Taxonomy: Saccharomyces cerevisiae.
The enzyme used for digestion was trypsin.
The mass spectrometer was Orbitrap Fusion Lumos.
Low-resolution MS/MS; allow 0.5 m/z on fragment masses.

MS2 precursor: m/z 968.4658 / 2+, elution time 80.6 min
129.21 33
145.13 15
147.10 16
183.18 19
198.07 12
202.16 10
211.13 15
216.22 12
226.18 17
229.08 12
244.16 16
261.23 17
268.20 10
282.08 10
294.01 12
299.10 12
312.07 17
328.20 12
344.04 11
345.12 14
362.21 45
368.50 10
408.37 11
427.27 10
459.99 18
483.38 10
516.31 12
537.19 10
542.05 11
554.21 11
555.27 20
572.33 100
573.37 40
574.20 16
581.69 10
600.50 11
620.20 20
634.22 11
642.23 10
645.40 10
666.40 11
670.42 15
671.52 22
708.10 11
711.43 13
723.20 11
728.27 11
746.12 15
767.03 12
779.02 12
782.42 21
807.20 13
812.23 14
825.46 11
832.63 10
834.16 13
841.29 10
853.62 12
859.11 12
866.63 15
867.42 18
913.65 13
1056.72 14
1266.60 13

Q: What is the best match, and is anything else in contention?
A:
#1 TANNDDDIKS[Phospho]PIPITNK (very high, 98%)

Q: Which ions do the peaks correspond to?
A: 129.21 is y1-18, 145.13 is a2, 147.10 is y1, 244.16 is y2-17, 261.23 is y2, 345.12 is y3-17, 362.21 is y3, 516.31 is b5, 555.27 is y5-17, 572.33 is y5, 573.37 is y5 isotope, 728.27 is b7-18, 746.12 is b7, 782.42 is y7, 825.46 is y14^2+, 841.29 is b8-18, 1266.60 is b12-98